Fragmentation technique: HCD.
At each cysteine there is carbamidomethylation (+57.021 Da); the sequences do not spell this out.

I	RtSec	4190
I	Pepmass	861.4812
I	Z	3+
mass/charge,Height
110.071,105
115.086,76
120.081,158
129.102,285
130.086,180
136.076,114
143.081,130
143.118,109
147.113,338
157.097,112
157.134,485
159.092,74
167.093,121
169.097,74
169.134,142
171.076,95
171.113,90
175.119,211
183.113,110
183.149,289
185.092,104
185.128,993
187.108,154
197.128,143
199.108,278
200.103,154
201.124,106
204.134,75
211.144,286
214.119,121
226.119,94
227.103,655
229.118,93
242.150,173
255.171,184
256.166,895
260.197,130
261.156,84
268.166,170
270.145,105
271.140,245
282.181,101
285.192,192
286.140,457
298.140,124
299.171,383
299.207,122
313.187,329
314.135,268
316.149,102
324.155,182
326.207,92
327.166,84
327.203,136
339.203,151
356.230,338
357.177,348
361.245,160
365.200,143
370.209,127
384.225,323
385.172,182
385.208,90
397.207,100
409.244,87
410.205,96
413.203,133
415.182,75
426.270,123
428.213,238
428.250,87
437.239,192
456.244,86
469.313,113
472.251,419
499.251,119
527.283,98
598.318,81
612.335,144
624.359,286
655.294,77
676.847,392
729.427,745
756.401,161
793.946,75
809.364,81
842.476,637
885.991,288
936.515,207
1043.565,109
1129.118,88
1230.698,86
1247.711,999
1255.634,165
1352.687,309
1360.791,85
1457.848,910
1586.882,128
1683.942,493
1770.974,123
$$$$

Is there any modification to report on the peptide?
None to report.

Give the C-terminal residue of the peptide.
It is asparagine (N).

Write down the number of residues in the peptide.
The peptide is 25 residues long.

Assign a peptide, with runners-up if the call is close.
IAAAGLDVTSPEPLPTNHPLLTLKN (99%)

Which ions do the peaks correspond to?
m/z 110.071: imm. H
m/z 157.134: a_2
m/z 185.128: b_2
m/z 200.103: internal-AAG
m/z 214.119: internal-AAA
m/z 242.150: internal-AGL
m/z 256.166: b_3
m/z 261.156: y_2
m/z 271.140: internal-AAAG
m/z 286.140: internal-GLD
m/z 298.140: internal-DVT-H2O
m/z 299.207: a_4
m/z 313.187: internal-AAGL
m/z 314.135: internal-SPE
m/z 316.149: internal-DVT
m/z 324.155: internal-PEP
m/z 327.203: b_4
m/z 356.230: y_3-H2O
m/z 357.177: internal-AGLD
m/z 384.225: b_5
m/z 385.208: internal-GLDV
m/z 409.244: internal-PLPT
m/z 415.182: internal-TSPE
m/z 437.239: internal-PEPL
m/z 612.335: b_7
m/z 624.359: y_11^2
m/z 729.427: y_13^2
m/z 793.946: y_14^2
m/z 842.476: y_15^2
m/z 885.991: y_16^2
m/z 936.515: y_17^2
m/z 1043.565: y_19^2
m/z 1247.711: y_11
m/z 1360.791: y_12
m/z 1457.848: y_13
m/z 1586.882: y_14
m/z 1683.942: y_15
m/z 1770.974: y_16

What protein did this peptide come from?
Glyoxylate reductase/hydroxypyruvate reductase (GRHPR, Q9UBQ7), residues 263 to 287.

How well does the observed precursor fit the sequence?
The calculated m/z equals 861.4778; accordingly, the error equals +4.0 ppm.